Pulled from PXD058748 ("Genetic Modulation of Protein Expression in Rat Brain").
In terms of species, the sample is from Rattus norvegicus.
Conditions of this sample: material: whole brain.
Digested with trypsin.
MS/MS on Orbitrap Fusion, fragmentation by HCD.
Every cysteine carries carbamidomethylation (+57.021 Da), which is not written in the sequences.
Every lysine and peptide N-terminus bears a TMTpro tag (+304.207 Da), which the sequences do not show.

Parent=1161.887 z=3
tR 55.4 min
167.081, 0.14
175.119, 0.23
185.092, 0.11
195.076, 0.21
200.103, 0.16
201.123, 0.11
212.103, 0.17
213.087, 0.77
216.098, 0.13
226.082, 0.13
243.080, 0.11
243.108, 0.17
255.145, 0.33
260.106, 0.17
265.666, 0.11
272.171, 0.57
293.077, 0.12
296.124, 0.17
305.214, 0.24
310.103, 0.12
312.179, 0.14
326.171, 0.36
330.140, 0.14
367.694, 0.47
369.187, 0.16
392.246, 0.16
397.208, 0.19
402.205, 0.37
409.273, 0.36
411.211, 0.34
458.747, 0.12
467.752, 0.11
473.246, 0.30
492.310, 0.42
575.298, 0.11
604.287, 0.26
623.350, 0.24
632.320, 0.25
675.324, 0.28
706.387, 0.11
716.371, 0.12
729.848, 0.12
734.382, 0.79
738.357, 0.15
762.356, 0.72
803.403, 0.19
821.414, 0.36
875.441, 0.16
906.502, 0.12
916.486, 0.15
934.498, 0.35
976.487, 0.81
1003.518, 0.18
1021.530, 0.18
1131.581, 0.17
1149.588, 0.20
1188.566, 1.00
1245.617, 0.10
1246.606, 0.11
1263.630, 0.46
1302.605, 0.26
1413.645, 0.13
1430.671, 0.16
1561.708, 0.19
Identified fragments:
mz,ion
175.119,y1
272.171,y2
473.246,y4
604.287,y5
675.324,y6
762.356,y7
875.441,y8
976.487,y9
1188.566,y11
1302.605,y12
1430.671,y13
1561.708,y14
392.246,b1
255.145,y2-NH3
369.187,y3-NH3
1413.645,y13-NH3
734.382,b4-CH4SO
821.414,b5-CH4SO
934.498,b6-CH4SO
1021.530,b7-CH4SO
1149.588,b8-CH4SO
1263.630,b9-CH4SO
326.171,PDL internal
330.140,SQN internal
397.208,PDLA internal
305.214,cleaved tag
First choice: SMM[+15.9949]QSLSQNPDLAAQMQNPDTLSAMSNPR
P(correct): 0.55
Runners-up: SM[+15.9949]MQSLSQNPDLAAQMQNPDTLSAMSNPR (prob. 0.35)
Protein match: Ubiquilin 1, isoform CRA_b (Ubqln1, A6KAL1)
Location: 396-424
Species: Rattus norvegicus